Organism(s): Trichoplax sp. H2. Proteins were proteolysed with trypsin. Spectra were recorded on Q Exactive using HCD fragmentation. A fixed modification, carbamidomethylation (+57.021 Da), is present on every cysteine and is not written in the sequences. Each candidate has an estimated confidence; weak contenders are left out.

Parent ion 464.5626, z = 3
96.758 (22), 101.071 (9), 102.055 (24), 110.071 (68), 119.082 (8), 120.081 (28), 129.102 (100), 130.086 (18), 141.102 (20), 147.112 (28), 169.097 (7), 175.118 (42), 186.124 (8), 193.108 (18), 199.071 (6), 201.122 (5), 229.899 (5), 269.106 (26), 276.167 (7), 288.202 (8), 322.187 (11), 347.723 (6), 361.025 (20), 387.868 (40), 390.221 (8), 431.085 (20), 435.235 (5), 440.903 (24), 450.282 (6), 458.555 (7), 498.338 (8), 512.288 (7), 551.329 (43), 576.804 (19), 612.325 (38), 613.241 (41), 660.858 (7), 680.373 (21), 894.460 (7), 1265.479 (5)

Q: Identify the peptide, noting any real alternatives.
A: HMTQDVETKFR (very high)

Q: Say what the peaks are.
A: Q immonium 101.071 | E immonium 102.055 | H immonium 110.071 | F immonium 120.081 | y1 175.118 | b2 269.106 | y4++ 276.167 | y2 322.187 | y6++ 390.221 | y3 450.282 | p-H2O+++ 458.555 | y4 551.329 | b5 613.241 | y5 680.373 | y7 894.460